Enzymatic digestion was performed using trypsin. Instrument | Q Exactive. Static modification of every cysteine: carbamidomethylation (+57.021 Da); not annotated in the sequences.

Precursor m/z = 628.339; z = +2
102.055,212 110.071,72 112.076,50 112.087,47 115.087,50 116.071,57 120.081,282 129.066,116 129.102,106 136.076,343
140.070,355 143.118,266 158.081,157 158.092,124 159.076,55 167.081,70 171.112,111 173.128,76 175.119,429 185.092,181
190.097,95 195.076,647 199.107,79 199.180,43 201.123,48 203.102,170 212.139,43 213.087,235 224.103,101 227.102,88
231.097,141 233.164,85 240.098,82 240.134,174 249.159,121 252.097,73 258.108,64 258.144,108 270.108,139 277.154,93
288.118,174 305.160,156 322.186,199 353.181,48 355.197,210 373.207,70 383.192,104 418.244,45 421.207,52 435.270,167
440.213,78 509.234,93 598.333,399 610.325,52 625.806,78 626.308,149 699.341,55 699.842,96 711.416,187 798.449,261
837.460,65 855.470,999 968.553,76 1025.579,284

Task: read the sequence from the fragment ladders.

Given a precursor m/z of 628.339 and a charge of 2+, the neutral mass equals 1254.663 Da.

y fragments, read from the C-terminus, starting with one water and one proton (19.018):
y1 175.119: +156.101 = R
y2 322.186: +147.067 = F
y3 435.270: +113.084 = L/I
y4 598.333: +163.063 = Y
y5 711.416: +113.083 = L/I
y6 798.449: +87.033 = S
y7 855.470: +57.021 = G
y8 968.553: +113.083 = L/I
y9 1025.579: +57.026 = G
End of the y ladder to MH+: 230.09 = a gap (could be E + T, or M + V, in either order)

b series from the N-terminal end, starting value H+ (1.007):
b2 231.097: +230.090 = a gap (could be E + T, or M + V, in either order)
b3 288.118: +57.021 = G

That gives {230.090}GLGSLYLFR; these steps do not settle the rest. Each L may be isoleucine.

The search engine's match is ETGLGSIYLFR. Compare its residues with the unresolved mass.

ET weighs 230.090, for the gap of 230.090.
Its calculated mass is 1254.661 Da, and the precursor gives 1254.663.

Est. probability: 99%
Annotated peaks: 175.119 is y1 | 322.186 is y2 | 435.270 is y3 | 598.333 is y4 | 711.416 is y5 | 798.449 is y6 | 855.470 is y7 | 968.553 is y8 | 1025.579 is y9 | 231.097 is b2 | 288.118 is b3 | 158.092 is y1-NH3 | 305.160 is y2-NH3 | 418.244 is y3-NH3 | 837.460 is y7-H2O | 213.087 is b2-H2O | 270.108 is b3-H2O | 383.192 is b4-H2O | 440.213 is b5-H2O | 102.055 is a1 | 203.102 is a2 | 143.118 is int. GL-CO | 159.076 is int. TG | 171.112 is int. GL | 173.128 is int. SI-CO | 201.123 is int. SI | 240.134 is int. LGS-H2O | 249.159 is int. IY-CO | 258.144 is int. LGS | 277.154 is int. IY | 421.207 is int. GSIY | 112.087 is immonium R-NH3 | 120.081 is immonium F | 136.076 is immonium Y